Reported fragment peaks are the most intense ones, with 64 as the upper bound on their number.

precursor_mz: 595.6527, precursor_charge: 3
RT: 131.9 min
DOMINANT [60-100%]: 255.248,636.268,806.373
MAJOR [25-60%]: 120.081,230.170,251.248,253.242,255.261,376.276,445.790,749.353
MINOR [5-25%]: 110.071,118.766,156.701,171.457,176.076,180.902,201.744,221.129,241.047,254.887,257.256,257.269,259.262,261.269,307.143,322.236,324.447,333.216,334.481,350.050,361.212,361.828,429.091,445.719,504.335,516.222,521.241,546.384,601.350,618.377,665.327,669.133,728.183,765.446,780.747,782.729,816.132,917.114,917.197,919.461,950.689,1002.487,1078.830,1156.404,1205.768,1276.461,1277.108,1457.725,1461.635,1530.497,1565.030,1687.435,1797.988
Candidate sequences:
* [TMT6plex]-MC[Carbamidomethyl]DLGLTFNQK[TMT6plex] (confidence 0.99)
Formula: C72[13C]8H131N17[15N]2O22S2; Theoretical neutral mass: 1783.9367 Da; Mass error: -0.2 ppm; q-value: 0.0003; Protein's organism: Cyprinodon variegatus; Order not shown by the fragments: none
Matched peaks:
y1	376.276
y2	504.335
y3	618.377
y4	765.446
b1	361.212
b2	521.241
b3	636.268
b4	749.353
b5	806.373
b6	919.461
y3-NH3	601.350
b7-H2O	1002.487
a1	333.216
imm(F)	120.081
intact tag	230.170

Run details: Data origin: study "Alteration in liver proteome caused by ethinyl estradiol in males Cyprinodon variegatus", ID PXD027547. Organism of origin: Cyprinodon variegatus. The sample: run type: fraction series; material: liver; sex: male; TMT mix: 5 ethinyl estradiol 100 ng/L pools and 5 solvent control (DMSO) pools; time: 7 days exposure. Digestion was done with trypsin. Instrument: LTQ Orbitrap Elite.